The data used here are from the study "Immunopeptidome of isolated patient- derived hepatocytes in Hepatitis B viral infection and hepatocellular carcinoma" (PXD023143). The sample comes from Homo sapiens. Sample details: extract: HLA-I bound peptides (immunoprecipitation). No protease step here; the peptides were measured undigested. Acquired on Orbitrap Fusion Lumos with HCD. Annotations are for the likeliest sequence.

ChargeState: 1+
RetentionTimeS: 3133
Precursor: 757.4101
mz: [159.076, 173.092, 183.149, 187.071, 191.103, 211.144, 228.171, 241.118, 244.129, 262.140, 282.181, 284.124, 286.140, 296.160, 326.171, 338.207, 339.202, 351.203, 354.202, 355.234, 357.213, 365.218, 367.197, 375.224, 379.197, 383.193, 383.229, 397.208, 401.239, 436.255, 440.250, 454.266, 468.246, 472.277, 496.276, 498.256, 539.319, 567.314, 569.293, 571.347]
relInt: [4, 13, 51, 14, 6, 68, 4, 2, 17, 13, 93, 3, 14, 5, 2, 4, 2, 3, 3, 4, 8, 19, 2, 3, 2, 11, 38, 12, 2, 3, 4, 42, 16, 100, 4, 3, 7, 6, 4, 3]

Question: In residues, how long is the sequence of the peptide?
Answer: Length: 8 residues.

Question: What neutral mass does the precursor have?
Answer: A neutral mass of 756.403 Da follows from (m/z − 1.00728) × 1.

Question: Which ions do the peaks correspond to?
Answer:
* 191.10 = y2
* 262.14 = y3
* 375.22 = y4
* 472.28 = y5
* 571.35 = y6
* 187.07 = b2
* 286.14 = b3
* 383.19 = b4
* 496.28 = b5
* 567.31 = b6
* 173.09 = y2-H2O
* 244.13 = y3-H2O
* 357.21 = y4-H2O
* 454.27 = y5-H2O
* 159.08 = a2
* 539.32 = a6
* 282.18 = internal-PLA
* 383.23 = internal-PLAT

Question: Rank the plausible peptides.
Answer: DAVPLATA
Posterior probability: 95%

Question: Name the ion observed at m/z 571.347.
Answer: m/z 571.347, ion y6, the last 6 residues (VPLATA), charge 1+.

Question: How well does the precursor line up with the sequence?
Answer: Against the calculated m/z of 757.4090, the error is +1.4 ppm.

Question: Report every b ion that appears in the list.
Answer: b2, b3, b4, b5 and b6.

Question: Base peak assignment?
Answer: Assignment for m/z 472.277: y5, i.e. the last 5 residues (PLATA), charge 1+.